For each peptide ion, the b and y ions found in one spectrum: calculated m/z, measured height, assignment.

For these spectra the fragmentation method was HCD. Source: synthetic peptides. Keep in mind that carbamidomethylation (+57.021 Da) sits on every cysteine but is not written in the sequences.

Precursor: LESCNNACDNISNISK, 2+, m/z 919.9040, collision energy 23
147.11 (8.2) [y(1)];
234.14 (50.1) [y(2)];
243.13 (6.9) [b(2)];
347.23 (13.3) [y(3)];
461.27 (16.5) [y(4)];
490.20 (5.0) [b(4)];
548.30 (54.0) [y(5)];
604.24 (6.3) [b(5)];
661.39 (7.8) [y(6)];
718.28 (9.0) [b(6)];
755.32 (17.4) [y(13)^2+];
775.43 (12.5) [y(7)];
789.32 (9.0) [b(7)];
798.84 (100.0) [y(14)^2+];
863.36 (6.3) [y(15)^2+];
890.46 (21.3) [y(8)];
949.35 (3.8) [b(8)];
1050.49 (52.8) [y(9)];
1064.38 (6.1) [b(9)];
1121.53 (32.2) [y(10)];
1235.57 (18.5) [y(11)];
1291.50 (20.5) [b(11)];
1349.61 (21.3) [y(12)];
1492.58 (6.6) [b(13)];
1509.64 (6.7) [y(13)];
1596.67 (11.2) [y(14)];
1605.66 (17.1) [b(14)]

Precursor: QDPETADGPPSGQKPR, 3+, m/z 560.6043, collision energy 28
175.12 (5.7) [y(1)];
244.09 (20.5) [b(2)];
433.75 (18.4) [y(8)^2+];
462.26 (40.4) [y(9)^2+];
519.77 (28.4) [y(10)^2+];
555.29 (51.3) [y(11)^2+];
605.81 (30.2) [y(12)^2+];
670.33 (9.6) [y(13)^2+];
718.86 (100.0) [y(14)^2+];
769.43 (17.2) [y(7)];
776.37 (9.7) [y(15)^2+];
814.32 (5.7) [b(8)];
923.51 (6.5) [y(9)]

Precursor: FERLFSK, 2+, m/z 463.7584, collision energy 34
147.11 (100.0) [y(1)];
234.14 (37.6) [y(2)];
381.21 (8.8) [y(3)];
433.22 (26.6) [b(3)];
546.30 (23.6) [b(4)];
650.40 (26.5) [y(5)];
693.37 (23.0) [b(5)];
779.44 (8.2) [y(6)];
780.40 (26.7) [b(6)]

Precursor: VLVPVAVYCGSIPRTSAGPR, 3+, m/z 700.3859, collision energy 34
175.12 (1.8) [y(1)];
213.16 (46.8) [b(2)];
272.17 (0.8) [y(2)];
312.23 (3.0) [b(3)];
329.19 (0.3) [y(3)];
400.23 (0.6) [y(4)];
409.28 (0.5) [b(4)];
421.24 (1.6) [y(8)^2+];
477.78 (1.0) [y(9)^2+];
487.26 (0.7) [y(5)];
521.29 (0.9) [y(10)^2+];
549.80 (3.9) [y(11)^2+];
579.39 (0.3) [b(6)];
588.31 (1.3) [y(6)];
629.82 (8.3) [y(12)^2+];
711.35 (27.2) [y(13)^2+];
760.89 (20.9) [y(14)^2+];
796.40 (67.6) [y(15)^2+];
841.46 (1.4) [y(8)];
845.94 (21.5) [y(16)^2+];
894.46 (100.0) [y(17)^2+];
944.00 (8.6) [y(18)^2+];
1000.54 (0.9) [y(19)^2+];
1001.55 (0.4) [b(9)];
1098.60 (0.8) [y(11)];
1258.63 (0.5) [y(12)];
1421.70 (0.6) [y(13)]

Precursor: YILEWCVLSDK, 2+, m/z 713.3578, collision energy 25
147.11 (2.0) [y(1)];
262.14 (3.8) [y(2)];
277.15 (68.9) [b(2)];
349.17 (19.2) [y(3)];
390.24 (15.5) [b(3)];
454.22 (4.0) [y(7)^2+];
462.26 (9.0) [y(4)];
518.74 (0.8) [y(8)^2+];
519.28 (12.6) [b(4)];
561.32 (5.7) [y(5)];
575.28 (19.7) [y(9)^2+];
631.83 (3.1) [y(10)^2+];
705.36 (4.0) [b(5)];
721.35 (20.9) [y(6)];
865.39 (1.5) [b(6)];
907.43 (47.8) [y(7)];
964.46 (3.1) [b(7)];
1036.48 (45.0) [y(8)];
1077.54 (3.2) [b(8)];
1149.56 (100.0) [y(9)];
1164.58 (0.7) [b(9)];
1262.64 (3.0) [y(10)];
1279.60 (0.6) [b(10)]

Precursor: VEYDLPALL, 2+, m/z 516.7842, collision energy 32
132.10 (100.0) [y(1)];
229.12 (44.3) [b(2)];
245.19 (63.7) [y(2)];
392.18 (22.7) [b(3)];
413.28 (27.2) [y(4)];
507.21 (35.1) [b(4)];
620.29 (66.7) [b(5)];
717.35 (25.2) [b(6)];
788.38 (33.2) [b(7)]

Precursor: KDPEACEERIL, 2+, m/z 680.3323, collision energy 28
132.10 (0.9) [y(1)];
244.13 (32.2) [b(2)];
245.19 (1.8) [y(2)];
341.18 (1.6) [b(3)];
401.29 (5.8) [y(3)];
470.22 (5.2) [b(4)];
530.33 (10.8) [y(4)];
541.26 (3.8) [b(5)];
558.24 (9.8) [b(9)^2+];
558.77 (100.0) [y(9)^2+];
614.78 (6.0) [b(10)^2+];
616.28 (9.7) [y(10)^2+];
659.37 (5.9) [y(5)];
701.29 (1.2) [b(6)];
819.40 (18.0) [y(6)];
830.33 (4.1) [b(7)];
890.44 (31.3) [y(7)];
959.38 (1.7) [b(8)];
1019.48 (9.8) [y(8)];
1116.54 (90.6) [y(9)];
1231.56 (18.0) [y(10)]

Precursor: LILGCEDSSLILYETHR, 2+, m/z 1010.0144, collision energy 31
175.12 (26.3) [y(1)];
227.18 (77.8) [b(2)];
312.18 (15.6) [y(2)];
340.26 (7.7) [b(3)];
413.23 (30.5) [y(3)];
542.27 (42.1) [y(4)];
705.33 (67.5) [y(5)];
801.38 (9.8) [b(7)];
811.88 (3.8) [y(13)^2+];
818.42 (100.0) [y(6)];
840.39 (15.1) [y(14)^2+];
888.41 (4.6) [b(8)];
896.93 (20.7) [y(15)^2+];
931.50 (53.5) [y(7)];
975.45 (12.2) [b(9)];
1044.58 (23.8) [y(8)];
1088.53 (4.6) [b(10)];
1131.62 (29.6) [y(9)];
1201.61 (3.5) [b(11)];
1218.65 (32.9) [y(10)];
1333.67 (36.0) [y(11)];
1462.72 (16.6) [y(12)];
1622.75 (6.3) [y(13)];
1679.77 (22.3) [y(14)];
1792.85 (4.6) [y(15)]

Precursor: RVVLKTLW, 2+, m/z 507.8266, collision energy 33
205.10 (100.0) [y(1)];
256.18 (3.0) [b(2)];
298.72 (4.2) [b(5)^2+];
318.18 (49.8) [y(2)];
349.24 (50.5) [b(6)^2+];
355.25 (22.4) [b(3)];
405.78 (64.4) [b(7)^2+];
419.23 (1.9) [y(3)];
468.33 (37.1) [b(4)];
547.32 (4.0) [y(4)];
596.42 (82.4) [b(5)];
660.41 (1.3) [y(5)];
697.47 (24.7) [b(6)];
759.48 (0.7) [y(6)];
810.56 (21.8) [b(7)];
858.54 (0.6) [y(7)]

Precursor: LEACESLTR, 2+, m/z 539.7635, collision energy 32
175.12 (6.7) [y(1)];
238.65 (0.1) [y(4)^2+];
243.13 (59.8) [b(2)];
276.17 (6.8) [y(2)];
314.17 (7.4) [b(3)];
383.18 (9.9) [y(6)^2+];
389.25 (5.1) [y(3)];
418.70 (2.7) [y(7)^2+];
474.20 (0.8) [b(4)];
476.28 (25.5) [y(4)];
483.22 (0.3) [y(8)^2+];
603.24 (0.1) [b(5)];
605.33 (28.8) [y(5)];
690.28 (0.2) [b(6)];
765.36 (31.2) [y(6)];
836.39 (100.0) [y(7)];
965.44 (19.8) [y(8)]

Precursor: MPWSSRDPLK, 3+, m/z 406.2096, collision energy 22
147.11 (5.1) [y(1)];
229.10 (1.8) [b(2)];
260.20 (0.6) [y(2)];
357.25 (16.8) [y(3)];
358.21 (0.4) [y(6)^2+];
401.72 (2.6) [y(7)^2+];
415.18 (0.7) [b(3)];
430.69 (8.1) [b(7)^2+];
472.28 (0.3) [y(4)];
494.76 (15.5) [y(8)^2+];
535.76 (2.4) [b(9)^2+];
543.29 (100.0) [y(9)^2+];
715.41 (0.5) [y(6)];
802.44 (3.0) [y(7)];
957.42 (0.5) [b(8)];
988.52 (0.7) [y(8)]